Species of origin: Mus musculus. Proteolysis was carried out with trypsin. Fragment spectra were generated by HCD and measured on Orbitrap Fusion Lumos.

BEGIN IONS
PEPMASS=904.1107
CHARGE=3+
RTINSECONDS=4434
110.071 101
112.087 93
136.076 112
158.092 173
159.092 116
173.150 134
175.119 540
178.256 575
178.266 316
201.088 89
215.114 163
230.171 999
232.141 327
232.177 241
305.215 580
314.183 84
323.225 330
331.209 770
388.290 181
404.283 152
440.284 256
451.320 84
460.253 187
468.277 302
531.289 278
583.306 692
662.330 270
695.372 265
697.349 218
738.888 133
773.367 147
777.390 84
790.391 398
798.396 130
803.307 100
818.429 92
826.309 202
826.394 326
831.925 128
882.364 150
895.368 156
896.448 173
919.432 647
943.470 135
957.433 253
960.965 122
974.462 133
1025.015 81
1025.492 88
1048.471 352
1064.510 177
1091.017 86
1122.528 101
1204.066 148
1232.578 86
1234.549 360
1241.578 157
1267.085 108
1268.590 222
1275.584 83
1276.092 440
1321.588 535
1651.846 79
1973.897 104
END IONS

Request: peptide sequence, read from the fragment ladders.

The neutral mass of the precursor (m/z 904.1107, 3+) is 2709.310 Da.

y ions read from the C-terminal end; the starting point is water plus a proton (19.018):
y1 175.119: +156.101 = R
y2 232.141: +57.022 = G
y3 331.209: +99.068 = V
y4 460.253: +129.044 = E
y5 531.289: +71.036 = A
y6 662.330: +131.041 = M
y7 790.391: +128.061 = Q
y8 919.432: +129.041 = E
y9 1048.471: +129.039 = E
y10 1234.549: +186.078 = W
y11 1321.588: +87.039 = S
Last y -> MH+ (whole peptide): 1388.73 = an unresolved gap

b ladder, starting at 1.007 for a proton, read from the N-terminus:
b1 468.277: +467.270 = Y with the terminal +304.21
b2 583.306: +115.029 = D
b3 697.349: +114.043 = N
b4 826.394: +129.045 = E
b5 957.433: +131.039 = M

Between the cleavages of b 957.433 and y 1321.588, by the precursor mass: 432.30 = K(+304.21)

Answer: the peptide is (tmtpro)-YDNEMK(tmtpro)SWEEQMAEVGR, with calculated mass 2709.302 Da.

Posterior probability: 0.99
Fragment matches: {"112.087": "imm R-NH3", "136.076": "imm Y", "158.092": "y1-NH3", "159.092": "imm W", "175.119": "y1", "201.088": "internal AE", "215.114": "y2-NH3", "232.141": "y2", "305.215": "tag ion", "314.183": "y3-NH3", "331.209": "y3", "440.284": "a1", "460.253": "y4", "468.277": "b1", "531.289": "y5", "583.306": "b2", "662.330": "y6", "695.372": "b6++", "697.349": "b3", "738.888": "b7++", "773.367": "y7-NH3", "790.391": "y7", "798.396": "a4", "826.394": "b4", "831.925": "b8++", "896.448": "b9++", "919.432": "y8", "957.433": "b5", "960.965": "b10++", "1048.471": "y9", "1064.510": "y15++", "1234.549": "y10", "1321.588": "y11"}